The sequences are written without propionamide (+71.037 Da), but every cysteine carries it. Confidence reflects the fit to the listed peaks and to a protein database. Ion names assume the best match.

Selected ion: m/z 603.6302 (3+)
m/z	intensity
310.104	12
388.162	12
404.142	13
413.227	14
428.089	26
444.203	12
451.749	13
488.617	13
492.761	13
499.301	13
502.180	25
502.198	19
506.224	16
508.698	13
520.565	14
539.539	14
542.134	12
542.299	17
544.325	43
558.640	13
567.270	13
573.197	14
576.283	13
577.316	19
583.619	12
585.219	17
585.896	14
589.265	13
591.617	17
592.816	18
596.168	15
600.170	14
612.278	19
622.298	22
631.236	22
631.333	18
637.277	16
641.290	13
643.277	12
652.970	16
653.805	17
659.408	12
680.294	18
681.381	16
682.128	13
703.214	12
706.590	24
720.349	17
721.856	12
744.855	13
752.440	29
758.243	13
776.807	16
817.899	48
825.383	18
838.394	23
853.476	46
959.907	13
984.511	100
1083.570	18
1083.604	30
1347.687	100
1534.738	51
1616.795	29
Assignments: {"y4": 544.325, "y5": 681.381, "y7": 853.476, "y8": 984.511, "y8++": 492.761, "y9": 1083.570, "y9++": 542.299, "y10++": 592.816, "y11": 1347.687, "y14++": 817.899, "y14-H2O": 1616.795}
Top candidate: SSTGEYTVMTAHFHLK - very strong, 99%
Molecular formula: C80H121N21O25S
Calculated mass: 1807.8563 Da
Precursor error: +6.9 ppm
Explained intensity: 34%
Bond coverage: 8 of 15
Order not shown by the fragments: T3-E5, T10-A11, F13-K16

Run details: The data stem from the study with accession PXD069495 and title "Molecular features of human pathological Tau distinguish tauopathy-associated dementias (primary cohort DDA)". The sample is from Homo sapiens. Experimental condition: material: cerebral cortex; clinical group: chronic traumatic encephalopathy; extract: sarkosyl-insoluble fraction. Peptides were produced with trypsin as the protease. The instrument was timsTOF Pro.